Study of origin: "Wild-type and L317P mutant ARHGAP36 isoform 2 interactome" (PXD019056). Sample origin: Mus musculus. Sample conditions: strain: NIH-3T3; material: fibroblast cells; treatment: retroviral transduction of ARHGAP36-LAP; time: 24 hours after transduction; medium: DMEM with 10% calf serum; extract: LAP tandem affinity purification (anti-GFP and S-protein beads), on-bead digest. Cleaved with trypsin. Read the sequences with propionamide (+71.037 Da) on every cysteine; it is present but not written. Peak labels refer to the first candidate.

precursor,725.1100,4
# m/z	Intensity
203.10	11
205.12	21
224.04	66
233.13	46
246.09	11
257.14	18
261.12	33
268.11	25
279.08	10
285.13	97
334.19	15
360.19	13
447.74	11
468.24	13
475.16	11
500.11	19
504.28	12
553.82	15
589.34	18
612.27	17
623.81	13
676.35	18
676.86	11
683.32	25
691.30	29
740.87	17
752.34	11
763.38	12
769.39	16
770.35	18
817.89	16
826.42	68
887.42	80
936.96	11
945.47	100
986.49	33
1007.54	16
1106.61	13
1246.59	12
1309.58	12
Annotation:
203.10 → b2
205.12 → y2
233.13 → int(PY-CO)
246.09 → int(AC)
261.12 → int(PY)
360.19 → int(PYV)
447.74 → b8(2+)
475.16 → int(CEGN)
504.28 → b9(2+)
553.82 → b10(2+)
589.34 → b11(2+)
612.27 → int(PVH[+15.9949]FD)
623.81 → y11(2+)
676.35 → b12(2+)
691.30 → y6
740.87 → b13(2+)
763.38 → b7-H2O
769.39 → b14(2+)
817.89 → b15-NH3(2+)
826.42 → b15(2+)
887.42 → y8
986.49 → y9
1106.61 → b10
1246.59 → y11
Possible peptides: {"TTQANKHIIVACEGNPYVPVH[+15.9949]FDASV": "medium"}
Measured neutral mass: 2896.411 Da